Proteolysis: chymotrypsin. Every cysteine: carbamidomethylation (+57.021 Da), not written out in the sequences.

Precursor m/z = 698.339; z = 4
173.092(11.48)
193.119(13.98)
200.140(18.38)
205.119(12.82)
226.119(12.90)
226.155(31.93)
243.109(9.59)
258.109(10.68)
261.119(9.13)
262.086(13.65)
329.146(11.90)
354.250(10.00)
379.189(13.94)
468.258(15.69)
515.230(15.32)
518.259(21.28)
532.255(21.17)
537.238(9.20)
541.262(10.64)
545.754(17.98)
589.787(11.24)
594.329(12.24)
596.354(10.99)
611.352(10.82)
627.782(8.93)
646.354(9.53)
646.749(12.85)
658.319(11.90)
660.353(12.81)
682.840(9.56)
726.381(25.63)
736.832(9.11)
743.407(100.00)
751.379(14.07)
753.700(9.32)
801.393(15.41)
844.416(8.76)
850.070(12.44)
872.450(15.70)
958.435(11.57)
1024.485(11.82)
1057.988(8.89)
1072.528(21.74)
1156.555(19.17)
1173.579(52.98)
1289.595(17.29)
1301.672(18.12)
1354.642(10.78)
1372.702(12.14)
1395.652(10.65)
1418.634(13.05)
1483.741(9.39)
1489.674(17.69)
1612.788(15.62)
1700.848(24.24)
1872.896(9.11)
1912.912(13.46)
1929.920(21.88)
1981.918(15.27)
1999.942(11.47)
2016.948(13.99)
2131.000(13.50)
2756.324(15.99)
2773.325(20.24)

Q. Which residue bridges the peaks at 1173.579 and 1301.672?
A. A gap of 128.093 fits lysine (K), residue mass 128.095.

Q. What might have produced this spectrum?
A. KNM(+15.99)AAKNSGGDAQEAKTAEEPKKEQN (prob. 99%)

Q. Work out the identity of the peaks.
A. y6 (743.407); y10 (1173.579); PK internal (226.155); y6-NH3 (726.381); y15 (1700.848); y18 (1929.920); y9 (1072.528); y4 (518.259); b5 (532.255); y10-NH3 (1156.555); AK internal (200.140); y11 (1301.672); b11++ (545.754); b15 (1489.674); b13 (1289.595); y7 (872.450); b5-CH4SO (468.258); y14-NH3 (1612.788); b5-NH3 (515.230); y13++ (751.379); y19 (2016.948); b7-NH3++ (379.189); NM(+15.99) internal (262.086); y20 (2131.000); y18-NH3 (1912.912); b14 (1418.634); b2-NH3 (226.119); b6 (660.353); y24+++ (850.070); y12 (1372.702); AQE internal (329.146); b20++ (1024.485); b10-NH3 (958.435); TA internal (173.092); y19-NH3 (1999.942); b6-CH4SO (596.354); PKKEQ internal (611.352); b14-CH4SO (1354.642); QE internal (258.109); PKK internal (354.250); y2-H2O (243.109); y5 (646.354); y13-H2O (1483.741); y21+++ (753.700); b11-NH3++ (537.238); y2 (261.119); b15-NH3++ (736.832); y17 (1872.896)